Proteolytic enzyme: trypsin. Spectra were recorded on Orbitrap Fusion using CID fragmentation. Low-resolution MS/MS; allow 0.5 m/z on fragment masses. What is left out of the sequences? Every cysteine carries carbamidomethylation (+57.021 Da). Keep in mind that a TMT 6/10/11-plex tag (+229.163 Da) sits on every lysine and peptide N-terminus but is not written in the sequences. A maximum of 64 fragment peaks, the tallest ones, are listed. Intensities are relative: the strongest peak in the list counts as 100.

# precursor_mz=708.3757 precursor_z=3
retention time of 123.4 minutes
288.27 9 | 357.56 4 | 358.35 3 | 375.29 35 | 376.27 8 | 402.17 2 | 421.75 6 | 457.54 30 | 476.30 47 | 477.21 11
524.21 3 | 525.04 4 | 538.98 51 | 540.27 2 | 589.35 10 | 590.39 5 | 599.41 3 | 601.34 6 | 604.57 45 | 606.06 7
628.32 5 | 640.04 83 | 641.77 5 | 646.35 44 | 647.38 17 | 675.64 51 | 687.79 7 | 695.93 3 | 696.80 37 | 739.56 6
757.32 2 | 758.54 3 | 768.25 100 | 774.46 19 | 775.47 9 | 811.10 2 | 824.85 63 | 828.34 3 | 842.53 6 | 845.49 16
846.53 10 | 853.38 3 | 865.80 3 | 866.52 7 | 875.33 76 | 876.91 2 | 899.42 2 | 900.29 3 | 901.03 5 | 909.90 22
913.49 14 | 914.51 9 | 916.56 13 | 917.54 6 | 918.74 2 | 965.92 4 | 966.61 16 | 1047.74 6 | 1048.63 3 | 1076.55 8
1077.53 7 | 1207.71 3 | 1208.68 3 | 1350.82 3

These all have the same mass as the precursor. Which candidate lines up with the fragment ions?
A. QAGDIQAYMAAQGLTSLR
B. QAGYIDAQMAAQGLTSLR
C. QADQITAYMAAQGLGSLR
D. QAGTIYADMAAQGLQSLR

The answer is A. b and y ions that find a matching peak: 18 for A, 13 for B, 3 for C and 3 for D.

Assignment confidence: very high, 99%
Explained peaks:
* 288.27 = y2
* 375.29 = y3
* 476.30 = y4
* 589.35 = y5
* 646.35 = y6
* 774.46 = y7
* 845.49 = y8
* 916.56 = y9
* 524.21 = y10++
* 606.06 = y11++
* 601.34 = b4
* 842.53 = b6
* 913.49 = b7
* 457.54 = b7++
* 1076.55 = b8
* 538.98 = b8++
* 1207.71 = b9
* 604.57 = b9++
* 640.04 = b10++
* 675.64 = b11++
* 739.56 = b12++
* 768.25 = b13++
* 824.85 = b14++
* 875.33 = b15++
* 628.32 = y6-H2O
* 909.90 = b16-H2O++ or b16-NH3++
* 376.27 = y3 isotope
* 477.21 = y4 isotope
* 590.39 = y5 isotope
* 647.38 = y6 isotope
* 775.47 = y7 isotope
* 846.53 = y8 isotope
* 914.51 = b7 isotope
* 917.54 = y9 isotope
* 1077.53 = b8 isotope
* 1208.68 = b9 isotope